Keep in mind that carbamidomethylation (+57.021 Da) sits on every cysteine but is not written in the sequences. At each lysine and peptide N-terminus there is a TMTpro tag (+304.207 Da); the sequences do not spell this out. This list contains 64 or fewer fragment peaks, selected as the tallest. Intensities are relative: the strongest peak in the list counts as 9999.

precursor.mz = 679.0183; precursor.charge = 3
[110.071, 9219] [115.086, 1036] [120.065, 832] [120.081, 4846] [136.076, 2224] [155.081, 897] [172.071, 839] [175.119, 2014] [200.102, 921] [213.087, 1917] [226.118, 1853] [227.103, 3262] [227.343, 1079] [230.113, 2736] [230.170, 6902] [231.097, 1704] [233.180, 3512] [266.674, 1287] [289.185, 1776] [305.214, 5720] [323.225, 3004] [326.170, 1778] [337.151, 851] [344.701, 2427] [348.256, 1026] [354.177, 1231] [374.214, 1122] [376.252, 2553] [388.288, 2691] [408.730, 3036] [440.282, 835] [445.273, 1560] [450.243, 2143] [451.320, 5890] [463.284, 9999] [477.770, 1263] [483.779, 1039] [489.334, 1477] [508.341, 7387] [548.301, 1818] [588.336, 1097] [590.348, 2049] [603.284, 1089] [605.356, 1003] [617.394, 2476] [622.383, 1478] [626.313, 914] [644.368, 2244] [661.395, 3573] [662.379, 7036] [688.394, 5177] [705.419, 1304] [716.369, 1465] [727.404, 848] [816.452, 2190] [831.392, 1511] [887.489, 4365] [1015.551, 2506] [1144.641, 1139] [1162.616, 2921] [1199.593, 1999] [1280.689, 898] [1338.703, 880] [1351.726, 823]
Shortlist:
* ASPQQAQFPEVGSGVQT (99%)
PTMs: only the fixed ones; Chemical formula: C82[13C]7H140N22[15N]2O30; Calculated mass: 2034.0343 Da; Matched intensity: 32%; Backbone bonds with an ion: 8 of 16; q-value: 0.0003; From protein: RCG23920, isoform CRA_b (Pnkd, A6JVT5); Protein positions: 126-142; Protein's organism: Rattus norvegicus
Peak labels:
[110.071, 9219] [?] [115.086, 1036] [?] [120.065, 832] [y1] [120.081, 4846] [F immonium] [136.076, 2224] [?] [155.081, 897] [?] [172.071, 839] [?] [175.119, 2014] [?] [200.102, 921] [?] [213.087, 1917] [?] [226.118, 1853] [?] [227.103, 3262] [?] [227.343, 1079] [?] [230.113, 2736] [y2-H2O] [230.170, 6902] [?] [231.097, 1704] [y2-NH3] [233.180, 3512] [?] [266.674, 1287] [?] [289.185, 1776] [?] [305.214, 5720] [tag ion] [323.225, 3004] [?] [326.170, 1778] [internal PEV] [337.151, 851] [?] [344.701, 2427] [?] [348.256, 1026] [a1] [354.177, 1231] [internal PQQ] [374.214, 1122] [?] [376.252, 2553] [b1] [388.288, 2691] [?] [408.730, 3036] [?] [440.282, 835] [?] [445.273, 1560] [b2-H2O] [450.243, 2143] [?] [451.320, 5890] [?] [463.284, 9999] [b2] [477.770, 1263] [?] [483.779, 1039] [?] [489.334, 1477] [?] [508.341, 7387] [?] [548.301, 1818] [?] [588.336, 1097] [?] [590.348, 2049] [?] [603.284, 1089] [?] [605.356, 1003] [?] [617.394, 2476] [?] [622.383, 1478] [?] [626.313, 914] [?] [644.368, 2244] [?] [661.395, 3573] [?] [662.379, 7036] [?] [688.394, 5177] [b4] [705.419, 1304] [?] [716.369, 1465] [?] [727.404, 848] [?] [816.452, 2190] [b5] [831.392, 1511] [?] [887.489, 4365] [b6] [1015.551, 2506] [b7] [1144.641, 1139] [?] [1162.616, 2921] [b8] [1199.593, 1999] [?] [1280.689, 898] [?] [1338.703, 880] [?] [1351.726, 823] [?]

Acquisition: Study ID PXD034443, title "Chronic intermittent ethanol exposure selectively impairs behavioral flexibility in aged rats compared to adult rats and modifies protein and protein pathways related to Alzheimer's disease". The sample was prepared from Rattus norvegicus. Conditions of this sample: material: hippocampus; time: young adult (8 weeks old at start); tmt mix: ethanol gavage and water gavage rats; fraction: 17. The proteins were cleaved with trypsin. Spectrometer: Q Exactive HF.